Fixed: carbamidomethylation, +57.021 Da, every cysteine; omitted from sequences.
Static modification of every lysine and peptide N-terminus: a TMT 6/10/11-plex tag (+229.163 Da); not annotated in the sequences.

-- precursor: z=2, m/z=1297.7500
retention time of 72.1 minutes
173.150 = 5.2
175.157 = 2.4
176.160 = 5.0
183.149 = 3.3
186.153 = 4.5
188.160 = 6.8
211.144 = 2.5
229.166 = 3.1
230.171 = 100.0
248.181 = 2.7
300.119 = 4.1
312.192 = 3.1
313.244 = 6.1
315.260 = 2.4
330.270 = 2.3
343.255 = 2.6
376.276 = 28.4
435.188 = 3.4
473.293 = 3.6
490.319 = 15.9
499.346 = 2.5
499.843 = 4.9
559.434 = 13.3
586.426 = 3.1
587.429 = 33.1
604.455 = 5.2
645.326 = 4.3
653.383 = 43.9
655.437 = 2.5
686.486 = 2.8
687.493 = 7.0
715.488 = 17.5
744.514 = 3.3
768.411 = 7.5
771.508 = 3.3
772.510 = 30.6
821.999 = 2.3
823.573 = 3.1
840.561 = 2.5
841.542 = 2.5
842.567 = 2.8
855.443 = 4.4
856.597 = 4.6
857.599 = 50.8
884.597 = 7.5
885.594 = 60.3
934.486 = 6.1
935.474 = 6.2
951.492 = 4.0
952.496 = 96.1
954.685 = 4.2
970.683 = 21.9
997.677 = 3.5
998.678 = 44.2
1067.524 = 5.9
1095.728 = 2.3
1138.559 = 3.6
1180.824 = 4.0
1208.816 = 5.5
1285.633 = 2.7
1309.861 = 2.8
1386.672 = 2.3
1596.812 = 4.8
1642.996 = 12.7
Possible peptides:
  KQGLLPLTFADPSDYNK (0.99)
Formula: C111[13C]12H195N24[15N]3O33
Calculated monoisotopic mass: 2593.4724 Da
Bond coverage: 16 of 16
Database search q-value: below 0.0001
Protein: Aconitate hydratase, mitochondrial (Aco2, Q99KI0)
Location: 701-717
Protein's organism: Mus musculus
Interpreted peaks:
m/z 230.171: whole tag
m/z 952.496: y6
m/z 885.594: b4
m/z 857.599: a4
m/z 998.678: b5
m/z 653.383: y3
m/z 587.429: b1
m/z 772.510: b3
m/z 376.276: y1
m/z 970.683: a5
m/z 715.488: b2
m/z 490.319: y2
m/z 559.434: a1
m/z 1642.996: b11
m/z 768.411: y4
m/z 687.493: a2
m/z 935.474: y6-NH3
m/z 934.486: y6-H2O
m/z 1067.524: y7
m/z 1208.816: b7
m/z 1596.812: y12
m/z 855.443: y5
m/z 645.326: int PLTFAD
m/z 300.119: int DPS
m/z 1180.824: a7
m/z 473.293: y2-NH3
m/z 1138.559: y8
m/z 435.188: int TFAD
m/z 183.149: int LP-CO
m/z 744.514: a3
m/z 312.192: int PLT
m/z 1309.861: b8
m/z 1285.633: y9
m/z 211.144: int LP
m/z 655.437: b8++
m/z 1386.672: y10
m/z 1095.728: b6
m/z 821.999: b11++

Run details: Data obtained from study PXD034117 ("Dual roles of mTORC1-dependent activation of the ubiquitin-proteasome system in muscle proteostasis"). The biological source of the sample is Mus musculus. Recorded for this sample: material: skeletal muscle. Digestion protease: trypsin. Instrument of acquisition: Q Exactive HF.